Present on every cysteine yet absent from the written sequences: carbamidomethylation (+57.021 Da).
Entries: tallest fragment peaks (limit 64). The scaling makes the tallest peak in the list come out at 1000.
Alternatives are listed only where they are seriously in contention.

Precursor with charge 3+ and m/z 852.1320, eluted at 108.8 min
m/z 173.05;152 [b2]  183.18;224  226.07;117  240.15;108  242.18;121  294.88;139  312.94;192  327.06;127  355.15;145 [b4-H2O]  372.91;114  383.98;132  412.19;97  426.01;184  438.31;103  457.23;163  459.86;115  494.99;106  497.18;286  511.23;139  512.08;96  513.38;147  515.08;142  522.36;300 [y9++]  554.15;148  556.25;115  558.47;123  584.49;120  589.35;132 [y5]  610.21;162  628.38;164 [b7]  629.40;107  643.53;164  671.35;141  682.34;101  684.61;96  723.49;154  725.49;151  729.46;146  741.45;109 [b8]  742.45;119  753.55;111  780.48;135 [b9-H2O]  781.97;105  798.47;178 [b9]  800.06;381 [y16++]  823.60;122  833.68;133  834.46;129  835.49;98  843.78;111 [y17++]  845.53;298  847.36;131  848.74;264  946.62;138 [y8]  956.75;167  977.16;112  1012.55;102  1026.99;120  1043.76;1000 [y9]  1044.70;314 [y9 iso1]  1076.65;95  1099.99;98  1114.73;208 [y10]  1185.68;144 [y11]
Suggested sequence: DGSIAALLGASPGASTAAPIMLTVLEK
Probability correct: 99%
Other possibilities: nothing close
Mods: none
Elemental formula: C112H192N28O37S
Protein match: Probable malate:quinone oxidoreductase (mqo, A0A2N9AV24)
Residues: 467-493
Observed mass: 2553.374 Da

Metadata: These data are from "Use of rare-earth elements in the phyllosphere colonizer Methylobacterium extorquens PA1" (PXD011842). Source organism: Methylorubrum extorquens PA1. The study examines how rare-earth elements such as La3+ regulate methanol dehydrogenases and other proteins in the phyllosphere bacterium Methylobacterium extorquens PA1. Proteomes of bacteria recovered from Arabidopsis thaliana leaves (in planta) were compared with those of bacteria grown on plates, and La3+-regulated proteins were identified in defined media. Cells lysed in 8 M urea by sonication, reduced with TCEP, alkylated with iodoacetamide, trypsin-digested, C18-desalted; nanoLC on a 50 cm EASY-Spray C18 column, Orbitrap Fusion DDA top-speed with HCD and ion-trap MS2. Experimental condition: strain: PA1; material: bacterial cells. The protein sample was treated with trypsin for digestion. Fragmentation by HCD; spectra measured on Orbitrap Fusion. MS2 resolution: low (0.5 m/z tolerance).